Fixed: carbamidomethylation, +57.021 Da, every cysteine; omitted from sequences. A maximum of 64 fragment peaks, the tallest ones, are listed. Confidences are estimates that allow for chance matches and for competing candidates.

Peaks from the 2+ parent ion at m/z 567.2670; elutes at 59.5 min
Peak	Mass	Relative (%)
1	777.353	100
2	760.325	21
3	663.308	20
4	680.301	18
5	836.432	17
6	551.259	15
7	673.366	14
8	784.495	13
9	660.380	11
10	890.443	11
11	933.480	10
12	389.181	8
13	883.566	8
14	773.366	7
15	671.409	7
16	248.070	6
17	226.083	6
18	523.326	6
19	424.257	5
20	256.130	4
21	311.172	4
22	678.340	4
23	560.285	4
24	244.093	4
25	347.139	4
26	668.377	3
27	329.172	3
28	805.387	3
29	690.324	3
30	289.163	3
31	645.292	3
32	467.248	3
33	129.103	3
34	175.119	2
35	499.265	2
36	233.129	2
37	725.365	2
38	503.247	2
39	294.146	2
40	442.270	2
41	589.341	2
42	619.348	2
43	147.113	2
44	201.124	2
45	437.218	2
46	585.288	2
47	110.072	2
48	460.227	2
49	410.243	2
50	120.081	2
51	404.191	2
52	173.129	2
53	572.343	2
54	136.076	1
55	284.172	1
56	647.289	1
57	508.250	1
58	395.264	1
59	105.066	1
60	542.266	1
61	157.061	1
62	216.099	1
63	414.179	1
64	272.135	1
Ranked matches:
1. ENLPEFDRN, probability 99%
Formula: C48H72N14O18
Explained intensity: 48%
Cleavages seen: 6 of 8
Protein: Transmembrane protein (BN1205_084110, B9QE93)
Location: 307-315
Species: Toxoplasma gondii
Peaks accounted for:
| m/z | ion |
|---|---|
| 289.16 | y2+ |
| 404.19 | y3+ |
| 551.26 | y4+ |
| 680.30 | y5+ |
| 777.35 | y6+ |
| 389.18 | y6++ |
| 890.44 | y7+ |
| 244.09 | b2+ |
| 272.14 | y2-NH3+ |
| 760.33 | y6-NH3+ |
| 226.08 | b2-H2O+ |
| 216.10 | a2+ |
| 120.08 | F immonium |

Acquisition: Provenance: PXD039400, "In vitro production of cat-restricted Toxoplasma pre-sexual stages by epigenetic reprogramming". Species in the dataset: Homo sapiens and Toxoplasma gondii RH. The study tests whether the transcription factors AP2XII-1 and AP2XI-2 repress merozoite genes in Toxoplasma tachyzoites. Human fibroblasts were infected with an RH strain in which both factors carry auxin-inducible degrons. The cells were treated with indole-3-acetic acid for 24, 32 or 48 h or mock-treated, and whole-proteome changes were measured in three biological replicates per condition. Experimental condition: strain: RH AP2XII-1 mAID / AP2XI-2 mAID; material: infected human foreskin fibroblast cells; genotype: AP2XII-1 and AP2XI-2 conditional double knockdown (auxin-inducible degron); treatment: indole-3-acetic acid (AP2 depletion); time: 48 h; medium: DMEM with 10% fetal bovine serum. Digestion protease: trypsin. MS used: Q Exactive HF.